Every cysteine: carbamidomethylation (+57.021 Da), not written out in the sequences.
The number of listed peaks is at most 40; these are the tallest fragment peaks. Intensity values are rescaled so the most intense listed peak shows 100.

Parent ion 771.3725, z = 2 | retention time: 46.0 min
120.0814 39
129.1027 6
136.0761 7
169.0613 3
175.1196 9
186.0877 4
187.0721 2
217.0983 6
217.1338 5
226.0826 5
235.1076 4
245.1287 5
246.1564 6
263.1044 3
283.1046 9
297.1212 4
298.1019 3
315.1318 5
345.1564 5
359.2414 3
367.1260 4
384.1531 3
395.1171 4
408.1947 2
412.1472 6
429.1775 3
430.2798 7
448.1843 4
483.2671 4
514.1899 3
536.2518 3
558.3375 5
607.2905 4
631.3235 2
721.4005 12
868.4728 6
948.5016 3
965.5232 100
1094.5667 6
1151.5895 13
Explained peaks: 175.1196 (y1+), 246.1564 (y2+), 359.2414 (y3+), 430.2798 (y4+), 558.3375 (y5+), 721.4005 (y6+), 868.4728 (y7+), 965.5232 (y8+), 483.2671 (y8++), 1094.5667 (y9+), 1151.5895 (y10+), 263.1044 (b2+), 448.1843 (b4+), 948.5016 (y8-NH3+), 631.3235 (y11-H2O++), 235.1076 (a2+), 169.0613 (int(GE-H2O)), 186.0877 (int(QG)), 187.0721 (int(GE)), 217.1338 (int(PF-CO)), 245.1287 (int(PF)), 297.1212 (int(QGE-H2O)), 315.1318 (int(QGE)), 408.1947 (int(PFY)), 536.2518 (int(PFYQ)), 607.2905 (int(PFYQA)), 120.0814 (immonium F), 136.0761 (immonium Y)
Potential peptides:
- FS[Formyl]QGEPFYQAIAR (70%)
- [Formyl]-FSQGEPFYQAIAR (5%)
Measured neutral mass: 1540.730 Da

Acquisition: Source species: Fusarium graminearum. Recorded for this sample: extract: stress granule-enriched fraction. The protease used was trypsin. What were the spectra measured on? Q Exactive.